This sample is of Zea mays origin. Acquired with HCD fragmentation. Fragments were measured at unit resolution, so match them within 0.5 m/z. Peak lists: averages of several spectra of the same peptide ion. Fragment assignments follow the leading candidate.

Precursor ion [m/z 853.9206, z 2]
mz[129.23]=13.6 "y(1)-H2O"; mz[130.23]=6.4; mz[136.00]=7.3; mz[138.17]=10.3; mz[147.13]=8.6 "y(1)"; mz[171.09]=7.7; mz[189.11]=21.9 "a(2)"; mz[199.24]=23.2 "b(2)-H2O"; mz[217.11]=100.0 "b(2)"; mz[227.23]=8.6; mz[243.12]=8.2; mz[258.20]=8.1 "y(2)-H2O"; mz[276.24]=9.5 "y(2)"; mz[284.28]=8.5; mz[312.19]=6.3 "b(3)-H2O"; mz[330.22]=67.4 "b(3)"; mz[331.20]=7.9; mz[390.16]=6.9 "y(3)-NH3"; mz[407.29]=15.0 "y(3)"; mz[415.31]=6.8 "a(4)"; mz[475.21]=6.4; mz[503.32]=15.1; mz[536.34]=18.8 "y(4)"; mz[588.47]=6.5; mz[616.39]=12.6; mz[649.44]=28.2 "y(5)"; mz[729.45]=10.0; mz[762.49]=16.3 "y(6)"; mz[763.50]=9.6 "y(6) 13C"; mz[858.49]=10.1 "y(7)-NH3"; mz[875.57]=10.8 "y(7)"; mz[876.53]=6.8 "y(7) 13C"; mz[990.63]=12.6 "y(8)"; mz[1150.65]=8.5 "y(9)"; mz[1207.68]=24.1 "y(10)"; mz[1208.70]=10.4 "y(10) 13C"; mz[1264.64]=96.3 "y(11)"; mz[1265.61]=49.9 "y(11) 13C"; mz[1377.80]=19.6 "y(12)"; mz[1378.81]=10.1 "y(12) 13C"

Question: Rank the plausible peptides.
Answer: SELIGGC(+57.02)DIILEMEK - 99%

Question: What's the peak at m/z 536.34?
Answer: Peak m/z 536.34 -> y(4): the last 4 residues (EMEK), charge 1+.

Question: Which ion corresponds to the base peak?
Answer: You are looking at b(2) at m/z 217.11, which corresponds to the first 2 residues (SE), charge 1+.